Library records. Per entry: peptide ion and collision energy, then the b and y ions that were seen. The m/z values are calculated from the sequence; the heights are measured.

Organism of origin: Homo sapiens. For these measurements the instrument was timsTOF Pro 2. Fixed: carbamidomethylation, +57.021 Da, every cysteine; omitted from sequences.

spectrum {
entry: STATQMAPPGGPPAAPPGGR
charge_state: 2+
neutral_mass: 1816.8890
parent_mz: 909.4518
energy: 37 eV
peak,M/Z,I(rel),label
1,483.2674,100,y5+
2,691.3080,94,b7+
3,554.3045,85,y6+
4,819.4471,74,y9+
5,999.4564,70,b11+
6,788.3607,67,b8+
7,876.4686,39,y10+
8,1457.7318,23,y16+
9,489.2303,22,b5+
10,1335.6361,21,b15+
11,1127.5956,16,y13+
}

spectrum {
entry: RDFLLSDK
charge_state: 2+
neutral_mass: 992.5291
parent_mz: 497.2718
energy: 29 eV
peak,M/Z,I(rel),label
1,645.3719,100,b5+
2,532.2878,81,b4+
3,419.2037,69,b3+
4,349.1718,67,y3+
5,272.1353,64,b2+
6,732.4039,64,b6+
7,847.4308,52,b7+
8,722.4083,37,y6+
9,462.2558,35,y4+
}

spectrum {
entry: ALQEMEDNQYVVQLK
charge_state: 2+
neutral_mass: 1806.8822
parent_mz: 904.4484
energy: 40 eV
peak,M/Z,I(rel),label
1,702.3127,100,b6+
2,487.3239,86,y4+
3,877.5142,83,y7+
4,586.3923,80,y5+
5,388.2554,78,y3+
6,442.2296,69,b4+
7,1235.6266,58,y10+
8,1321.5729,58,b11+
9,931.3826,42,b8+
}

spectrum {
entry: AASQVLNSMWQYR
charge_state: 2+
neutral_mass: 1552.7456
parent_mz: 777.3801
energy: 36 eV
peak,M/Z,I(rel),label
1,457.2405,100,b5+
2,338.1823,91,y2+
3,984.4356,88,y7+
4,1097.5197,82,y8+
5,570.3246,64,b6+
6,652.3202,64,y4+
7,466.2408,51,y3+
8,771.3995,48,b8+
9,902.4400,45,b9+
10,358.1721,42,b4+
11,1324.6467,37,y10+
12,870.3927,36,y6+
13,783.3607,33,y5+
14,1196.5881,33,y9+
15,684.3675,27,b7+
16,1088.5193,17,b10+
}

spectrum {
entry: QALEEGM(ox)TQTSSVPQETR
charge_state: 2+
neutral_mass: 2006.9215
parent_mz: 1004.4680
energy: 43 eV
peak,M/Z,I(rel),label
1,442.2296,100,b4+
2,571.2722,82,b5+
3,1004.5007,52,y9+
4,903.4531,33,y8+
5,1566.7064,23,y14+
6,1004.4354,22,b9+
7,1437.6638,6,y13+
}